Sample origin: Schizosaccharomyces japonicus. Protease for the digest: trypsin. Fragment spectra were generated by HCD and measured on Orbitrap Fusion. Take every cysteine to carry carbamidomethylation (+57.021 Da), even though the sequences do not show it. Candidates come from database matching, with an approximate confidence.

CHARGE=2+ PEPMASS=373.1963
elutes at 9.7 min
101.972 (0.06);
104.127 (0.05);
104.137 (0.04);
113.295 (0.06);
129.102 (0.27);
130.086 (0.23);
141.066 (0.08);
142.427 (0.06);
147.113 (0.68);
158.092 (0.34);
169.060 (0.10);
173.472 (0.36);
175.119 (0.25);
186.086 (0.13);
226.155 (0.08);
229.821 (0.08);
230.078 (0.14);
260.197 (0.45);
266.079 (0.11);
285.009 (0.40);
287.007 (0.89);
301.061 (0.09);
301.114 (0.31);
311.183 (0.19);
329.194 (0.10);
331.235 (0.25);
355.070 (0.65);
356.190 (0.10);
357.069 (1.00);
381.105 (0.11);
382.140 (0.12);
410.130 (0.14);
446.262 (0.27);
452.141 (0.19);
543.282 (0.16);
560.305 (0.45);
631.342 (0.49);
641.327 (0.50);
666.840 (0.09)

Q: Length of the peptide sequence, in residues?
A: 7 amino acid residues.

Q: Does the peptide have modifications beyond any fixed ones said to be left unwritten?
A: Negative.

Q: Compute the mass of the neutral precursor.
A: The calculation (m/z − 1.00728) × 2 returns 744.378 Da.

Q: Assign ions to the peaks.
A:
ion	m/z
y1	147.113
y6	631.342
y5	560.305
y2	260.197
a2	158.092
internal-AND	301.114
y1-H2O	129.102
y4	446.262
y3	331.235
y1-NH3	130.086
y5-NH3	543.282
b2	186.086
b2-NH3	169.060

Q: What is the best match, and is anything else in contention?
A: NANDALK [very strong, 99%]

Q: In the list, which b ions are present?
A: b2.